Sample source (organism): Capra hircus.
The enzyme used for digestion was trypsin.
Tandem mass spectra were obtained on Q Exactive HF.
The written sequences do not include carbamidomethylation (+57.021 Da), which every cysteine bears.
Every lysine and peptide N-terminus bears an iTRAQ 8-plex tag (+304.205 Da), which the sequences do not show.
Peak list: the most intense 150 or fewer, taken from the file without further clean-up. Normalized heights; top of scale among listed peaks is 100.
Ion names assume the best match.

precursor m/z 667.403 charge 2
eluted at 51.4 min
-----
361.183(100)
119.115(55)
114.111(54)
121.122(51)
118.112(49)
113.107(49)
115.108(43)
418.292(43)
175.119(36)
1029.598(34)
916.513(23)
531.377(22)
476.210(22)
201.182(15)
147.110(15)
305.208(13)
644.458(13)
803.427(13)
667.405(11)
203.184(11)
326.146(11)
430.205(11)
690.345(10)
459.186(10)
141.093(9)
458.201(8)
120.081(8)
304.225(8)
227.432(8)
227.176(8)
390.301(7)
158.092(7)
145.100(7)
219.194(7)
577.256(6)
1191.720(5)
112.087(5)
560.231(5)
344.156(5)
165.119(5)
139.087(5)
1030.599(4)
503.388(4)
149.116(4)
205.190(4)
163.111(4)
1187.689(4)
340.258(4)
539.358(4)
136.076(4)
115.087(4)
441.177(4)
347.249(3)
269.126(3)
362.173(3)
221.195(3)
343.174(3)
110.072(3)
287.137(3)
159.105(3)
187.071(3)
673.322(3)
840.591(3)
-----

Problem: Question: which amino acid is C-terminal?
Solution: R = arginine.

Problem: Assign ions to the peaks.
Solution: y1 175.119, y3 361.183, y4 476.210, y5 577.256, y6 690.345, y7 803.427, y8 916.513, b1 418.292, b2 531.377, b3 644.458, y1-NH3 158.092, y2-NH3 287.137, y3-H2O 343.174, y3-NH3 344.156, y4-H2O 458.201, y4-NH3 459.186, y5-NH3 560.231, y6-NH3 673.322, b5-H2O 840.591, a1 390.301, a2 503.388, prec 2+ 667.405, GE internal 187.071, LL internal 227.176, LLL internal 340.258, imm. R-NH3 112.087, reporter ion 113.107, reporter ion 114.111, reporter ion 115.108, reporter ion 118.112, reporter ion 119.115, reporter ion 121.122

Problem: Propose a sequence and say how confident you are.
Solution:
  LLLLTN(deam)GER | 0.99

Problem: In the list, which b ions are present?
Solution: b1, b2 and b3.

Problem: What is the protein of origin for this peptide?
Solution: N-acylneuraminate-9-phosphatase (A0A8C2QYX6), residues 198 to 206 (other genes whose proteins hold it: 1).

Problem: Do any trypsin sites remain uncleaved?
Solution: Count: 0.

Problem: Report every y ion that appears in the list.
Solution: y1, y3, y4, y5, y6, y7 and y8.